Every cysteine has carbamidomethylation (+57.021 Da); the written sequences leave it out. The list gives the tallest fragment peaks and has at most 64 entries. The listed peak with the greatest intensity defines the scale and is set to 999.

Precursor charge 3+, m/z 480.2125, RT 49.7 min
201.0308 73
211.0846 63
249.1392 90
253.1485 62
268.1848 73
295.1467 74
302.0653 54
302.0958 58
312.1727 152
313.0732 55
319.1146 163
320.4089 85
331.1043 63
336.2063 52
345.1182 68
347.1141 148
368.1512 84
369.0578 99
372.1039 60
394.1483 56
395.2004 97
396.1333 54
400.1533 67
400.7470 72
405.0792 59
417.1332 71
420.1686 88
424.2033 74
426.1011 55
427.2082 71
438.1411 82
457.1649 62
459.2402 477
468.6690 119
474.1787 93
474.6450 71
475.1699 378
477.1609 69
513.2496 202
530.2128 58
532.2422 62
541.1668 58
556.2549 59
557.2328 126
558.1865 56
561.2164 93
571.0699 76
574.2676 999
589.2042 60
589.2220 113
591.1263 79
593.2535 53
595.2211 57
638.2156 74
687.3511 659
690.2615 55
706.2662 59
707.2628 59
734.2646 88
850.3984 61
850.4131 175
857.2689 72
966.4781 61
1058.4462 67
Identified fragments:
y2: 312.1727
y3: 459.2402
y4: 574.2676
y5: 687.3511
y6: 850.4131
b2: 347.1141
b3: 475.1699
y2-NH3: 295.1467
y4-H2O: 556.2549
b3-H2O: 457.1649
b5-H2O: 734.2646
a2: 319.1146
Likeliest peptide: CWQNYLDFHR
Certainty: near certain, 99%
Modifications: only the fixed ones
Error: -6.3 ppm
Intensity explained: 47%
Precursor neutral mass: 1437.616 Da
Peptide ends: one end was not made by the enzyme

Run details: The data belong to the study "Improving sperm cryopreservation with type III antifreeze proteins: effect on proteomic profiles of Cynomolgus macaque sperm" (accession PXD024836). Experimental condition: organism: Macaca fascicularis; material: sperm. The sample was digested using trypsin. Acquired on timsTOF Pro.